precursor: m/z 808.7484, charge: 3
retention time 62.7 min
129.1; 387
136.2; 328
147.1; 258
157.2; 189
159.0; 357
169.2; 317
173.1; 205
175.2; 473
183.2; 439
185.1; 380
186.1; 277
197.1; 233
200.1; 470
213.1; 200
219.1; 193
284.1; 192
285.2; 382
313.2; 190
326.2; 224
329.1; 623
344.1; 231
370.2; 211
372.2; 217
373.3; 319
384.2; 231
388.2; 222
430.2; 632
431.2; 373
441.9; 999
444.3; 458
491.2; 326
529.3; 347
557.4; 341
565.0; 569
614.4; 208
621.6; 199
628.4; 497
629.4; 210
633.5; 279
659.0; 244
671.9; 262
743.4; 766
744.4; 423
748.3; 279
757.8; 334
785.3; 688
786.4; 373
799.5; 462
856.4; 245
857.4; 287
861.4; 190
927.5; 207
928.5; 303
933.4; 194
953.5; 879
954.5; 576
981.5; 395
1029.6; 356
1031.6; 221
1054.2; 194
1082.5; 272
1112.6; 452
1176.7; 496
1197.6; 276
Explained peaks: 175.2 -> y1; 430.2 -> y4; 529.3 -> y5; 628.4 -> y6; 743.4 -> y7; 372.2 -> y7^2+; 856.4 -> y8; 953.5 -> y9; 1082.5 -> y10; 1197.6 -> y11; 388.2 -> b3; 329.1 -> b7^2+; 441.9 -> b9^2+; 981.5 -> b10; 565.0 -> b11^2+; 614.4 -> b12^2+; 671.9 -> b13^2+; 157.2 -> y1-H2O; 370.2 -> b3-H2O; 491.2 -> b10^2+ or b14^3+; 785.3 -> b8 or b15^2+; 629.4 -> y6 iso1; 744.4 -> y7 iso1; 954.5 -> y9 iso1
Best match: LHHGGPGEPVFVDEPIDVVPGTR
Conf.: 99%
Other candidates: none
PTMs: none
Calculated monoisotopic mass: 2423.2234 Da
Matched intensity: 47%
Bonds covered: 14 of 22
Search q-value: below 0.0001
Protein: Glutamine amidotransferase class-I (MSMEG_6690, A0R6W0)
Residues: 156-178
Protein's organism: Mycolicibacterium smegmatis
Neutral mass: 2423.223 Da
Order taken from the database: L1-H3, G4-G7, E8-P9, P20-T22

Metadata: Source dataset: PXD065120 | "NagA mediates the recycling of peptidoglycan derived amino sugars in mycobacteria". Taxonomy: Mycolicibacterium smegmatis. Experimental condition: material: whole cells; medium: Middlebrook 7H9; time: mid-exponential phase (OD600 0.8); genotype: wild type. The digest was prepared with trypsin. Instrument = Orbitrap Fusion. Fragment m/z values are accurate only to about 0.5.